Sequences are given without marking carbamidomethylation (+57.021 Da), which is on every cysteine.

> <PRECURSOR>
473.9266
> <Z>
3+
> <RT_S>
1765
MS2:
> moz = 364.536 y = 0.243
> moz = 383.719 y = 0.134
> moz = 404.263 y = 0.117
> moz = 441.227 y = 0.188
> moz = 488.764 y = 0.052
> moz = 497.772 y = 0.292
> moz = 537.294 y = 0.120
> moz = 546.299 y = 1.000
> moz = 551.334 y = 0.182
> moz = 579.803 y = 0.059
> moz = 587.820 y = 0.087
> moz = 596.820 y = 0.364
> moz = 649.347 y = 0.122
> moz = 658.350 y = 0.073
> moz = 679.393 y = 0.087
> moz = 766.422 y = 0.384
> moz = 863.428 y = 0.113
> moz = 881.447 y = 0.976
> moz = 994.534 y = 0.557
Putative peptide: NLTPLDSQFKTR, probability 0.99
Mods: none; Matched intensity: 95%; Bonds covered: 8 of 11; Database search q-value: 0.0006; Stretches of unproven order: N1-L2, K10-R12
Annotation: 364.536 is y9(3+), 383.719 is y6(2+), 404.263 is y3, 441.227 is y7(2+), 488.764 is y8-H2O(2+), 497.772 is y8(2+), 537.294 is y9-H2O(2+), 546.299 is y9(2+), 551.334 is y4, 587.820 is y10-H2O(2+), 596.820 is y10(2+), 679.393 is y5, 766.422 is y6, 863.428 is y7-H2O, 881.447 is y7, 994.534 is y8

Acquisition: Species sampled: Arabidopsis thaliana. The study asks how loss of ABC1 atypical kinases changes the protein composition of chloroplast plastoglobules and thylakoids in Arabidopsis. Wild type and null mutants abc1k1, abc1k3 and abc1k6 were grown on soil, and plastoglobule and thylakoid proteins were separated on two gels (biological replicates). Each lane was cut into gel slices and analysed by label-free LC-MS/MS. Recorded for this sample: strain: Col-0; time: 2.5 weeks growth; medium: soil, 16 hour photoperiod. Peptides were generated by digestion with trypsin. The mass spectrometer was Q Exactive.